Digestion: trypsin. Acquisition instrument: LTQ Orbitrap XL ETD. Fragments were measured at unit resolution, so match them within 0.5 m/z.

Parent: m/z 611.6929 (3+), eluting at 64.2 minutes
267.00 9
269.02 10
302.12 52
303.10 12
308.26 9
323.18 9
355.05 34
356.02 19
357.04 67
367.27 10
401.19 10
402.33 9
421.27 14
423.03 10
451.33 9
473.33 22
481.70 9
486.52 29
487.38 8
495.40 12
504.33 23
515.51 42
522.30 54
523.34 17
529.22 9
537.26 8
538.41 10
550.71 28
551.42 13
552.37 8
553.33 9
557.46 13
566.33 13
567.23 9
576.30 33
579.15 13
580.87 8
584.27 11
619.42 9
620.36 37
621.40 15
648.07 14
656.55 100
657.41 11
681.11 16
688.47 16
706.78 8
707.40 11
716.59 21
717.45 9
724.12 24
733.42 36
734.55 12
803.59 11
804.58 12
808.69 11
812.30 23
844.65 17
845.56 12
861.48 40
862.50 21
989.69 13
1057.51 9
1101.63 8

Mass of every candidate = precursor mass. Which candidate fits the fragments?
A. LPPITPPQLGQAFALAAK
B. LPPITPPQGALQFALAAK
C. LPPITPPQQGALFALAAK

Select C (LPPITPPQQGALFALAAK). b and y ions matched: 14 for A, 15 for B and 18 for C.

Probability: 99%
Interpreted peaks: 656.55 y(13)^2 | 522.30 b(5) | 515.51 b(10)^2 | 861.48 y(9) | 620.36 y(6) | 733.42 y(7) | 504.33 b(5)-H2O | 812.30 y(16)^2 | 473.33 y(5) | 716.59 b(14)^2 | 862.50 y(9) isotope | 523.34 b(5) isotope | 688.47 a(7) | 681.11 b(13)^2 | 621.40 y(6) isotope | 421.27 b(4) | 989.69 y(10) | 495.40 y(10)^2 | 804.58 y(8) | 734.55 y(7) isotope | 808.69 b(16)^2 | 367.27 y(7)^2 | 619.42 b(6) | 308.26 b(3)